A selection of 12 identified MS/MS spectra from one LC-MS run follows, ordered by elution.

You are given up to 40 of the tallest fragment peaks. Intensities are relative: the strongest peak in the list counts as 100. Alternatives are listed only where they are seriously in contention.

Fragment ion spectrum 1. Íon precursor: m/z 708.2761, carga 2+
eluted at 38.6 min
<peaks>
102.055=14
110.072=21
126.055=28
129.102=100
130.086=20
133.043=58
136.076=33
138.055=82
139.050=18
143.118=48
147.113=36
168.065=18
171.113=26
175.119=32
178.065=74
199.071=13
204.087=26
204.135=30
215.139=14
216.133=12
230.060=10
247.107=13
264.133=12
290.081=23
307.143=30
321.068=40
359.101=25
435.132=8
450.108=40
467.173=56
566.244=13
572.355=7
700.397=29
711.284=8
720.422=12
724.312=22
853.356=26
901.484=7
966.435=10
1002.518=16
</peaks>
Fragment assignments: 129.102 -> y1-H2O; 133.043 -> a1; 467.173 -> y3; 321.068 -> b2; 450.108 -> b3; 147.113 -> y1; 307.143 -> y2; 853.356 -> y7; 724.312 -> y6; 130.086 -> y1-NH3; 102.055 -> imm. E; 566.244 -> y4; 966.435 -> y8
Call: C[Carbamidomethyl]C[Carbamidomethyl]EIESAVC[Carbamidomethyl]C[Carbamidomethyl]K [0.99]
Chemical formula: C53H90N16O21S4; Calculated mass: 1414.5349 Da; Precursor mass error: +1.9 ppm

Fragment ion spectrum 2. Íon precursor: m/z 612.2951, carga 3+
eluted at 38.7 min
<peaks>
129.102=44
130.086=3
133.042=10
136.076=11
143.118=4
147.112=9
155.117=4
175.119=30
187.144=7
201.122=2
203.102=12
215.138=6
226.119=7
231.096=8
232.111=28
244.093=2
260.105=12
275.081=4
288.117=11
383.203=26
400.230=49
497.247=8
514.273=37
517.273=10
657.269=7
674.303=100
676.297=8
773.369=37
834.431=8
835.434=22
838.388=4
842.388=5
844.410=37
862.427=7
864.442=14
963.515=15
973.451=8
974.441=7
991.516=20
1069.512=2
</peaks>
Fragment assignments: 674.303 -> y5; 400.230 -> y3; 773.369 -> y6; 514.273 -> y4; 844.410 -> y7; 175.119 -> y1; 232.111 -> int(VC[Carbamidomethyl]-CO); 383.203 -> y3-NH3; 260.105 -> int(VC[Carbamidomethyl]); 133.042 -> imm. C(cam); 497.247 -> y4-NH3; 834.431 -> a7; 973.451 -> y8; 974.441 -> b8-NH3; 226.119 -> int(PQ); 187.144 -> a2; 862.427 -> b7; 657.269 -> y5-NH3; 215.138 -> b2; 275.081 -> int(C[Carbamidomethyl]N); 244.093 -> int(EN)
Call: LTKFENEEAVC[Carbamidomethyl]NPQR [0.99]
Chemical formula: C77H123N23O27S; Calculated mass: 1833.8679 Da; Precursor mass error: -2.4 ppm

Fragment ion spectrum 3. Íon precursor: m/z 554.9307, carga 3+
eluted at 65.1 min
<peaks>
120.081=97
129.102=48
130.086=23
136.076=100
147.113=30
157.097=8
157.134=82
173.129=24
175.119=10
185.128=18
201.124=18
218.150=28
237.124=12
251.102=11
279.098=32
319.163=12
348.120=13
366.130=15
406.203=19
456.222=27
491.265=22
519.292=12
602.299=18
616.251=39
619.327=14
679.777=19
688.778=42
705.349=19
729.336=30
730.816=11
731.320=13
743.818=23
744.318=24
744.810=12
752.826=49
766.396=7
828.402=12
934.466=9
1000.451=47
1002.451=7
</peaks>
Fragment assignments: 136.076 -> imm. Y; 157.134 -> a2; 129.102 -> y1-H2O; 1000.451 -> y9; 616.251 -> y5; 279.098 -> int(YD); 147.113 -> y1; 729.336 -> y6; 456.222 -> y4; 173.129 -> int(SL-CO); 130.086 -> y1-NH3; 201.124 -> int(SL); 185.128 -> b2; 366.130 -> int(YDS); 348.120 -> int(YDS-H2O); 731.320 -> y13-NH3++; 828.402 -> y7; 319.163 -> y3; 251.102 -> int(YD-CO); 934.466 -> b9
Call: ALYDSLGDVIC[Carbamidomethyl]HGDK [0.99]
Chemical formula: C71H111N19O25S; Calculated mass: 1661.7719 Da; Precursor mass error: -1.0 ppm

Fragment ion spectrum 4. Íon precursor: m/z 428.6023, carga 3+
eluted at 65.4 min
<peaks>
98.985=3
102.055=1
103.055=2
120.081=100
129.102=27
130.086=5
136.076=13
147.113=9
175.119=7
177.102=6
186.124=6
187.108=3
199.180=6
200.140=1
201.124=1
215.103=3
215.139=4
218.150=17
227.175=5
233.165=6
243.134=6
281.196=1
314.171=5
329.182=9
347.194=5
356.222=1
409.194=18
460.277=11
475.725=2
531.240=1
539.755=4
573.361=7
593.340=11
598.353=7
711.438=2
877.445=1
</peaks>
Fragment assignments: 129.102 -> a2; 218.150 -> y2; 460.277 -> y4; 329.182 -> y3-H2O; 147.113 -> y1; 573.361 -> y5; 598.353 -> b6; 314.171 -> int(LEA); 130.086 -> y1-NH3; 347.194 -> y3; 711.438 -> b7; 356.222 -> b7++; 102.055 -> imm. E; 200.140 -> y2-H2O; 201.124 -> y2-NH3
Call: VGKLEALLLEAK [0.99]
Chemical formula: C59H106N14O17; Calculated mass: 1282.7860 Da; Precursor mass error: -0.8 ppm

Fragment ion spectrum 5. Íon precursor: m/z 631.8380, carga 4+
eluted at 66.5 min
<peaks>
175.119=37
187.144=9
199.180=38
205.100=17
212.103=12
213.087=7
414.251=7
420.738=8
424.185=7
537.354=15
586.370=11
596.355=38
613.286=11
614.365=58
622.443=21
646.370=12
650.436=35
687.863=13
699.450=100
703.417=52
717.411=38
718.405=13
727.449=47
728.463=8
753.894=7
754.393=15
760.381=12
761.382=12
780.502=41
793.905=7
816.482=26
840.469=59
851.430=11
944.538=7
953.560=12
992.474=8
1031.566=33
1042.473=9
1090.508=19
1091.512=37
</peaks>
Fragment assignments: 699.450 -> a7; 840.469 -> y8; 614.365 -> b6; 703.417 -> y7; 727.449 -> b7; 596.355 -> b6-H2O; 175.119 -> y1; 687.863 -> y14++; 953.560 -> y9; 212.103 -> int(PGG); 586.370 -> a6; 420.738 -> y8++; 793.905 -> y16++; 414.251 -> b4; 424.185 -> int(PGGPD)
Call: RGSIISIPGGPDGGGSYIHASALVSR [0.90]
Chemical formula: C109H178N34O35; Calculated mass: 2523.3194 Da; Precursor mass error: +1.4 ppm
Apparently also in the isolation window: TMSQVALNMLR (2+), giving 646.370 -> y5; 717.411 -> y6; 816.482 -> y7; 944.538 -> y8; 1031.566 -> y9

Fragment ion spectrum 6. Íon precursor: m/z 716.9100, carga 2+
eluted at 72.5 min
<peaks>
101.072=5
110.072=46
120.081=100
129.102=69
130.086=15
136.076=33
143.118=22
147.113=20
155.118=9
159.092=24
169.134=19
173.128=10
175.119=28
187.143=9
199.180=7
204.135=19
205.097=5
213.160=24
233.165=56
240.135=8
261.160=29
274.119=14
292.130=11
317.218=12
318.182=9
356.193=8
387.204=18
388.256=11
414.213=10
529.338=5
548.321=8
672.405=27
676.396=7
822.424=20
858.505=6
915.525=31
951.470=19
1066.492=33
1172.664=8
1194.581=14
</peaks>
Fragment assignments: 120.081 -> imm. F; 129.102 -> y1-H2O; 233.165 -> a2; 915.525 -> y11; 261.160 -> b2; 672.405 -> y8; 147.113 -> y1; 204.135 -> y2; 387.204 -> b4-H2O; 130.086 -> y1-NH3; 274.119 -> int(FGS-H2O); 317.218 -> y3; 292.130 -> int(FGS); 388.256 -> y4; 318.182 -> b3; 1172.664 -> y14; 858.505 -> y10; 205.097 -> int(FG)
Call: IFGSIGSVGGGLALGK [0.99]
Chemical formula: C65H109N17O19; Calculated mass: 1431.8086 Da; Precursor mass error: -2.2 ppm

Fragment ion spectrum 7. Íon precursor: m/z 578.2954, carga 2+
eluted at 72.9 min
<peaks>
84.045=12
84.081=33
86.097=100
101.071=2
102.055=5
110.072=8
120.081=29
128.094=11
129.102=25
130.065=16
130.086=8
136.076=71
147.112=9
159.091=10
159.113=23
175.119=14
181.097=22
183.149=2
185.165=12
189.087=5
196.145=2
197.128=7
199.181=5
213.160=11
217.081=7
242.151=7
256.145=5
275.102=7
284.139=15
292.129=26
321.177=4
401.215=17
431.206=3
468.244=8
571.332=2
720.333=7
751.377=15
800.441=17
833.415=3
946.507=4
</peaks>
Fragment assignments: 86.097 -> imm. L/I; 136.076 -> imm. Y; 84.081 -> imm. K-NH3; 120.081 -> imm. F; 292.129 -> b2; 129.102 -> y1-H2O; 751.377 -> y6; 284.139 -> int(PW); 84.045 -> imm. Q-NH3; 159.091 -> imm. W; 147.112 -> y1; 130.086 -> y1-NH3; 468.244 -> y4; 275.102 -> b2-NH3; 242.151 -> int(QI); 256.145 -> int(PW-CO); 321.177 -> y3; 431.206 -> int(PWF); 101.071 -> imm. Q
Call: YQIPWFSSK [0.99]
Chemical formula: C57H78N12O14; Calculated mass: 1154.5760 Da; Precursor mass error: +0.2 ppm

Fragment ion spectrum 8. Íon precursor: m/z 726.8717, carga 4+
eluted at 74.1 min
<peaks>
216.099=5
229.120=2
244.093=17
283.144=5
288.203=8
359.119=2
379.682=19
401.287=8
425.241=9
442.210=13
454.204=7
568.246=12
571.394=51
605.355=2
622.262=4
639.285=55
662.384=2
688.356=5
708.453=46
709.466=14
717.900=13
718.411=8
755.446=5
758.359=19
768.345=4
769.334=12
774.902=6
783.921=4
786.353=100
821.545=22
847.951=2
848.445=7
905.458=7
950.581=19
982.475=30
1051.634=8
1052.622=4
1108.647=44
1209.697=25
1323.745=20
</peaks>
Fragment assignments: 786.353 -> b7; 639.285 -> b6; 571.394 -> y5; 708.453 -> y6; 1108.647 -> y10; 982.475 -> b9; 1209.697 -> y11; 821.545 -> y7; 1323.745 -> y12; 950.581 -> y8; 758.359 -> a7; 244.093 -> int(DQ); 717.900 -> y13-NH3++; 442.210 -> b8++; 568.246 -> b5; 769.334 -> b7-NH3; 425.241 -> int(PVLD); 288.203 -> y2; 1051.634 -> y9; 401.287 -> y3; 905.458 -> y17++; 454.204 -> b4; 774.902 -> y14-H2O++; 216.099 -> b2; 768.345 -> b7-H2O; 622.262 -> b6-NH3; 783.921 -> y14++; 229.120 -> int(LD); 847.951 -> y16++; 605.355 -> y11++; 359.119 -> int(DGAD); 662.384 -> y12++
Call: NTTHNAFPVLDGADQNTGTELHGLILR [0.99]
Chemical formula: C125H198N38O42; Calculated mass: 2903.4526 Da; Precursor mass error: +1.8 ppm

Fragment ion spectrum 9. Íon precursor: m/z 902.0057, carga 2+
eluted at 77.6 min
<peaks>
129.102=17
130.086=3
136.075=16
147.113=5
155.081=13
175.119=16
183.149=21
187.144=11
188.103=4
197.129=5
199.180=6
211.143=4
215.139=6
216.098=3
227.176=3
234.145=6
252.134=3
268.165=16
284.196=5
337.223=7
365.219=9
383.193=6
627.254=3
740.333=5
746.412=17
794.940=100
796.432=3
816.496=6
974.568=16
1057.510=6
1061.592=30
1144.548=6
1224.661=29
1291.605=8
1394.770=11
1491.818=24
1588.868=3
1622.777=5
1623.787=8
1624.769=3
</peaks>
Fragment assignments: 794.940 -> y16++; 1061.592 -> y11; 1224.661 -> y12; 1491.818 -> y15; 183.149 -> int(LP-CO); 746.412 -> y15++; 136.075 -> imm. Y; 175.119 -> y1; 974.568 -> y10; 268.165 -> int(PGL); 155.081 -> int(PG); 1394.770 -> y14; 187.144 -> a2; 365.219 -> int(LPPG); 215.139 -> b2; 816.496 -> y8; 197.129 -> b2-H2O; 284.196 -> a3; 211.143 -> int(LP); 1588.868 -> y16; 252.134 -> int(PPG)
Call: TLPPGLYSGTSSLALVAR [0.90]
Chemical formula: C81H135N21O25; Calculated mass: 1801.9938 Da; Precursor mass error: +1.7 ppm

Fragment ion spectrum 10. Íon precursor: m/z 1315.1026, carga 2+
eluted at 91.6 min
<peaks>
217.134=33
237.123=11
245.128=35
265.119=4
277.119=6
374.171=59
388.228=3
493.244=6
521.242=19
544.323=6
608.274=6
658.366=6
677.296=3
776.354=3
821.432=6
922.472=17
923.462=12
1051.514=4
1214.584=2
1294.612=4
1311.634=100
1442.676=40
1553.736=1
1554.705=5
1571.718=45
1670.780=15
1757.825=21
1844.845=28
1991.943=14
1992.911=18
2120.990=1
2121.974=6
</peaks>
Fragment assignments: 1311.634 -> y11; 374.171 -> int(PFE); 1571.718 -> y13; 1442.676 -> y12; 245.128 -> int(PF); 217.134 -> int(PF-CO); 1844.845 -> y16; 1757.825 -> y15; 521.242 -> int(PFEF); 922.472 -> y8; 1670.780 -> y14; 1991.943 -> y17; 237.123 -> a2; 544.323 -> y5; 658.366 -> y6; 277.119 -> int(FE); 821.432 -> y7; 608.274 -> int(PFEFS); 1554.705 -> y13-NH3; 1294.612 -> y11-NH3; 265.119 -> b2; 1051.514 -> y9; 388.228 -> y3; 1214.584 -> y10; 1553.736 -> y13-H2O; 2120.990 -> y18
Call: TYPFEFSSVEMPYETYNGVNVR [0.99]
Chemical formula: C120H169N27O38S; Calculated mass: 2628.1843 Da; Precursor mass error: +2.4 ppm

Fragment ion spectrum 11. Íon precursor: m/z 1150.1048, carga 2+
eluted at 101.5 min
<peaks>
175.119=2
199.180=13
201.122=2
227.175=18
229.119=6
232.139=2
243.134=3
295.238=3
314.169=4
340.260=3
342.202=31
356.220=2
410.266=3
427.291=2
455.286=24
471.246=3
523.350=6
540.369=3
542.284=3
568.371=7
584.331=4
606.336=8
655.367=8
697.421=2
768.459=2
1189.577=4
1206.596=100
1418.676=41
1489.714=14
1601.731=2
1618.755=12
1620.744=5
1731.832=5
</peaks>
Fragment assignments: 1206.596 -> y10; 1418.676 -> y12; 342.202 -> int(LLD); 455.286 -> b4; 227.175 -> b2; 1489.714 -> y13; 199.180 -> a2; 1618.755 -> y14; 606.336 -> y5; 568.371 -> b5; 229.119 -> int(LD); 1731.832 -> y15; 314.169 -> int(LEA); 1189.577 -> y10-NH3; 243.134 -> int(LE); 471.246 -> int(DLLE); 340.260 -> b3; 356.220 -> int(LLE); 175.119 -> y1; 232.139 -> y2; 201.122 -> int(LD-CO); 1601.731 -> y14-NH3; 427.291 -> a4
Call: LLLDLLEAPDPC[Carbamidomethyl]TLENFLGR [0.99]
Chemical formula: C103H167N25O32S; Calculated mass: 2298.1930 Da; Precursor mass error: +0.9 ppm

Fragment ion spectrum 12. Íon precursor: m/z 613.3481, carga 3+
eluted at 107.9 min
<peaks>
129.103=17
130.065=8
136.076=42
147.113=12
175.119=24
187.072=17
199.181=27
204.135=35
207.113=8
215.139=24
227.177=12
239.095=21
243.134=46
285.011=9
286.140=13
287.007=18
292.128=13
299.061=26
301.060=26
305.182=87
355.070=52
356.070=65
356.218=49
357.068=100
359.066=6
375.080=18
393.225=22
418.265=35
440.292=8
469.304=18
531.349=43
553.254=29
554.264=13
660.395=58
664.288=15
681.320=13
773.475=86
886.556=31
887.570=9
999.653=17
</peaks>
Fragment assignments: 305.182 -> y3; 773.475 -> y7; 660.395 -> y6; 356.218 -> int(ILE); 243.134 -> int(LE); 531.349 -> y5; 136.076 -> imm. Y; 418.265 -> y4; 204.135 -> y2; 886.556 -> y8; 199.181 -> int(LI-CO); 215.139 -> int(LT); 469.304 -> int(LILE); 999.653 -> y9; 187.072 -> b2; 129.103 -> y1-H2O; 292.128 -> int(SFG); 286.140 -> b3; 227.177 -> int(LI); 147.113 -> y1
Call: ADVYSFGVLILELLTGK [0.99]
Chemical formula: C87H140N18O25; Calculated mass: 1837.0237 Da; Precursor mass error: -0.7 ppm

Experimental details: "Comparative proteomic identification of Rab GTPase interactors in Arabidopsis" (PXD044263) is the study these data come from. Derived from Arabidopsis thaliana. Sample conditions: strain: Col-0; material: roots; treatment: naphthyl acetic acid; dose: 5 µM; time: 3 days after treatment (17 days growth); medium: 0.3x Murashige and Skoog, 1% sucrose, liquid; extract: anti-GFP co-immunoprecipitation of crosslinked microsomes. Protein digestion was performed with trypsin. Source instrument: Q Exactive.